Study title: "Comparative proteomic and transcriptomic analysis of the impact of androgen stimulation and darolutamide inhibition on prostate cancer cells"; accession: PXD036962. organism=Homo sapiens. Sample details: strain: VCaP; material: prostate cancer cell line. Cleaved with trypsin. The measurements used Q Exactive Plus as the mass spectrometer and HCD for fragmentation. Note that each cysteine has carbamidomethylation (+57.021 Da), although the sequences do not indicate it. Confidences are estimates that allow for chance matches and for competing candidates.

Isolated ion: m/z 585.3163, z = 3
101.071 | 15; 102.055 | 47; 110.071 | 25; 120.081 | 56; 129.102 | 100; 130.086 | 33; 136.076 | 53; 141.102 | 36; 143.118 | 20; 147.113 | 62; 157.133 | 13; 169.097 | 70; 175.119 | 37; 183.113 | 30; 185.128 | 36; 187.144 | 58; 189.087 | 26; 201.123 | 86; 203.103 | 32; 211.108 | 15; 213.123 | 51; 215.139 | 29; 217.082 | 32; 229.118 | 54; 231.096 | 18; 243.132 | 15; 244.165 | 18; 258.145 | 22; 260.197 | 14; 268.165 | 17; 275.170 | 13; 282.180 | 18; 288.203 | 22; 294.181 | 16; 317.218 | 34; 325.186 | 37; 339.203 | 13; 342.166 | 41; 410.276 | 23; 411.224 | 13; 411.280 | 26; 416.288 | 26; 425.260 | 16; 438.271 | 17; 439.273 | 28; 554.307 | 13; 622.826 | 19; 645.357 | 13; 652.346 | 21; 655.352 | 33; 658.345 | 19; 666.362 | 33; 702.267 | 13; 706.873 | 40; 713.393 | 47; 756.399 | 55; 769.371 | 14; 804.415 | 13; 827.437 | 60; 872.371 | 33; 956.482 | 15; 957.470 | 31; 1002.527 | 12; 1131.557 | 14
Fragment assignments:
147.113	y1
275.170	y2
645.357	y5
1002.527	y8
1131.557	y9
622.826	y10++
658.345	y11++
706.873	y12++
229.118	b2
804.415	b14++
129.102	y1-H2O
130.086	y1-NH3
258.145	y2-NH3
211.108	b2-H2O
102.055	a1
201.123	a2
282.180	int LPA
411.224	int PALE
101.071	imm. Q
Ranked matches:
  EVLPALEN(+0.98)NKEQIQK [0.55]
  EVLPALENN(+0.98)KEQIQK [0.45]
Source protein: Prefoldin subunit 2 (PFDN2, Q9UHV9)
Measured neutral mass: 1752.927 Da